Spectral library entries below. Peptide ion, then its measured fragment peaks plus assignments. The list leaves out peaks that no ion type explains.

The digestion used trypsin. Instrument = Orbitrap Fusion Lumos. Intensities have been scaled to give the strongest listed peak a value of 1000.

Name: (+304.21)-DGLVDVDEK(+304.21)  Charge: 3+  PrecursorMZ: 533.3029
305.213 205 "intact tag"
330.129 42 "int DVD"
420.239 184 "b1"
451.319 733 "y1"
477.261 423 "b2"
562.349 428 "a3"
580.361 465 "y2"
590.346 1000 "b3"
677.383 47 "y3-H2O"
689.414 224 "b4"
695.389 570 "y3"
794.458 75 "y4"
804.440 759 "b5"
Estimated probability: 0.99

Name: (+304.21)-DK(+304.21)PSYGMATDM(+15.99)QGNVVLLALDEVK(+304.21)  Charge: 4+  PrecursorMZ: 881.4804
305.212 93 "intact tag"
392.245 87 "a1"
420.241 77 "b1"
426.775 96 "b2++"
451.320 1000 "y1"
518.816 75 "b4++"
550.385 341 "y2"
600.349 209 "b5++"
628.858 102 "b6++"
679.429 228 "y3"
694.378 345 "b7++"
729.896 439 "b8++"
780.418 349 "b9++"
794.454 524 "y4"
837.935 476 "b10++"
907.542 189 "y5"
911.456 297 "b11++"
975.478 121 "b12++"
978.580 166 "y6"
1003.988 105 "b13++"
1061.015 256 "b14++"
1110.548 257 "b15++"
1160.088 172 "b16++"
Estimated probability: 0.99

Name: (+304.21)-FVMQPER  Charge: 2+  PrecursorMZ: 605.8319
175.119 1000 "y1"
305.216 278 "intact tag"
359.175 73 "int VMQ"
384.187 913 "y3-NH3"
401.214 310 "y3"
424.287 140 "a1"
452.282 563 "b1"
523.357 150 "a2"
529.274 165 "y4"
551.353 773 "b2"
660.310 225 "y5"
682.390 671 "b3"
759.380 311 "y6"
782.453 99 "a4"
810.448 586 "b4"
Estimated probability: 0.99

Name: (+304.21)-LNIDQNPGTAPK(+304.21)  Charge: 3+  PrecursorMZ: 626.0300
274.689 140 "y2++"
305.214 78 "intact tag"
418.297 115 "b1"
428.765 35 "y6-H2O++"
437.769 57 "y6++"
451.320 198 "y1"
532.341 243 "b2"
548.372 1000 "y2"
617.432 42 "a3"
619.409 100 "y3"
645.427 138 "b3"
720.457 57 "y4"
760.450 217 "b4"
777.477 57 "y5"
856.519 34 "y6-H2O"
857.509 52 "y6-NH3"
860.512 77 "a5"
874.530 52 "y6"
888.511 176 "b5"
974.558 49 "a6"
985.526 37 "b6-NH3"
1002.551 215 "b6"
Estimated probability: 0.99